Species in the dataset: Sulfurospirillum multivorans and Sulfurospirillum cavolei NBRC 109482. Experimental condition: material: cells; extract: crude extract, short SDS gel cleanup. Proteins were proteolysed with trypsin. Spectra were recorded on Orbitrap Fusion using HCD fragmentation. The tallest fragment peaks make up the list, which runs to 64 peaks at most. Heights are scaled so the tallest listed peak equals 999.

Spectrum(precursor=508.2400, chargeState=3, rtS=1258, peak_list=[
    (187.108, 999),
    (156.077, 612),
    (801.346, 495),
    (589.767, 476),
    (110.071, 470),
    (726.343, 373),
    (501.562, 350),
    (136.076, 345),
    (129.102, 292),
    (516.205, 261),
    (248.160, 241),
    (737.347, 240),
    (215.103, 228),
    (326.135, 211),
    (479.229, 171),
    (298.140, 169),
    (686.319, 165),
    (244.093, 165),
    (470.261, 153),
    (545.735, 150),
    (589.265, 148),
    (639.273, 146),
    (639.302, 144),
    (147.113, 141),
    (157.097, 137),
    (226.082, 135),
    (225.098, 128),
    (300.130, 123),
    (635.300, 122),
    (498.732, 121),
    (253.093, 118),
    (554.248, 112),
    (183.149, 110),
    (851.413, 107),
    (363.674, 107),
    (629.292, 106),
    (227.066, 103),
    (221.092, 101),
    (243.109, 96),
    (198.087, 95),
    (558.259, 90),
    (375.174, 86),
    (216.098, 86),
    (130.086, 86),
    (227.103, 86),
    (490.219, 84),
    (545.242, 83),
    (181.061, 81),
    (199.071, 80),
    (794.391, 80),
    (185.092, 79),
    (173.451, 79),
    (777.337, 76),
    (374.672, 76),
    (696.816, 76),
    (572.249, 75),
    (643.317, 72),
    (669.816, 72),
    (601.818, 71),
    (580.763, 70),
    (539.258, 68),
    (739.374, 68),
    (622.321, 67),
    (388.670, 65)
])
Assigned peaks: 147.113 y1 +K; 248.160 y2 +T; 635.300 y6; 669.816 y12++; 479.229 y13+++ +P; 185.092 b2 +SP; 580.763 b11++; 129.102 y1-H2O; 130.086 y1-NH3; 572.249 b11-NH3++; 157.097 a2
First choice: SPEVDMTKGTNDTK (good, 90%)
Mods: none; Mass error: +0.1 ppm; Organism: Sulfurospirillum multivorans; Measured neutral mass: 1521.698 Da